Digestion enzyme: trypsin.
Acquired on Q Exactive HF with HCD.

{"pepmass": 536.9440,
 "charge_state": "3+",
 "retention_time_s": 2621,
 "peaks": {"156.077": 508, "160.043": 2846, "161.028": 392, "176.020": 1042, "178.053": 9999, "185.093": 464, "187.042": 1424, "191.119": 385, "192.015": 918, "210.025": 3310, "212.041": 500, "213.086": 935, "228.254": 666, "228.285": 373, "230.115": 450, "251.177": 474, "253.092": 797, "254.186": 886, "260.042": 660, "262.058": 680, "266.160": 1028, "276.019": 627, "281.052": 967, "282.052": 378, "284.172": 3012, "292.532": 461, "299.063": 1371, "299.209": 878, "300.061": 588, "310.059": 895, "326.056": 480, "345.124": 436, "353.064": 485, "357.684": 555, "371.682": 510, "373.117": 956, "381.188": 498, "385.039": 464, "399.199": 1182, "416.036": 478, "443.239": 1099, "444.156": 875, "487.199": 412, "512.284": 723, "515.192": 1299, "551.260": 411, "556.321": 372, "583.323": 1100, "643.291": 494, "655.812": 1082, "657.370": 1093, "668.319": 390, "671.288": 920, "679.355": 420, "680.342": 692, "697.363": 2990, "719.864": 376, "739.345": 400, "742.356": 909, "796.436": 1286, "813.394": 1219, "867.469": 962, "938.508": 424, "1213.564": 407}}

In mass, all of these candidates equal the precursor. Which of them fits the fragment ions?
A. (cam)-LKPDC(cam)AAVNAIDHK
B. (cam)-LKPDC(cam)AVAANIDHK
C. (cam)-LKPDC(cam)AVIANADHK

It is A, (cam)-LKPDC(cam)AAVNAIDHK.

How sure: 85%
Assignments: 284.172: y2+ | 697.363: y6+ | 515.192: PDC(cam)AA internal | 796.436: y7+ | 813.394: b7+ | 399.199: y3+ | 583.323: y5+ | 655.812: y12++ | 266.160: y2-H2O+ | 867.469: y8+ | 373.117: PDC(cam) internal | 742.356: b6+ | 299.209: b2+ | 444.156: PDC(cam)A internal | 512.284: y4+ | 680.342: y6-NH3+ | 371.682: b6++ | 381.188: y3-H2O+ | 938.508: y9+ | 679.355: y6-H2O+ | 1213.564: y11+ | 719.864: y13++